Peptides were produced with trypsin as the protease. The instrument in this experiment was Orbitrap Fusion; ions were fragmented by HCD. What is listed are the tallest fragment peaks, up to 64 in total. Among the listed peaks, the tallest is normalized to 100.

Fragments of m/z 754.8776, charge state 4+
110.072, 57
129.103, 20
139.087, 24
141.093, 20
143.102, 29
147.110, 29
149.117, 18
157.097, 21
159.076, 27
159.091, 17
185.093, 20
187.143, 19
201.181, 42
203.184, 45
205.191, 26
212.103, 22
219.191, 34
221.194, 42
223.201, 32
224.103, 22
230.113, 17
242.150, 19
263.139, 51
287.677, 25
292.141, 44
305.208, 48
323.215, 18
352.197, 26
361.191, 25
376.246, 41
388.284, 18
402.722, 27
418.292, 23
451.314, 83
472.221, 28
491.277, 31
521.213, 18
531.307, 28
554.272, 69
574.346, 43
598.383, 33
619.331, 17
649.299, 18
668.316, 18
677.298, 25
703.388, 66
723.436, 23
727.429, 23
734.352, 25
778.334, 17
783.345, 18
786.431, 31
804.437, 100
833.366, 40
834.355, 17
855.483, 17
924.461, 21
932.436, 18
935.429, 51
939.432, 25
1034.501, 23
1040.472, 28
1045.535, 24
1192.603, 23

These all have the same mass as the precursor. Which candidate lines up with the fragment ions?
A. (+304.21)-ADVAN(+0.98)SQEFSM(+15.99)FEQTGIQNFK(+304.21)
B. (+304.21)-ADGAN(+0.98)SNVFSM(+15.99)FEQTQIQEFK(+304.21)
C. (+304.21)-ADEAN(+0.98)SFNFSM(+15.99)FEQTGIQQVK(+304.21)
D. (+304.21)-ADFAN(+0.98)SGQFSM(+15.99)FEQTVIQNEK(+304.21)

B
The number of matched b and y ions is 4 for A, 10 for B, 4 for C and 3 for D.

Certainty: 0.85
Close rivals: (+304.21)-ADGANSN(+0.98)VFSM(+15.99)FEQTQIQEFK(+304.21) (confidence 0.15)
Peak labels for the leading candidate: 376.246 b1; 451.314 y1; 491.277 b2; 598.383 y2; 619.331 b4; 727.429 y3; 734.352 b5; 855.483 y4; 935.429 b7; 1034.501 b8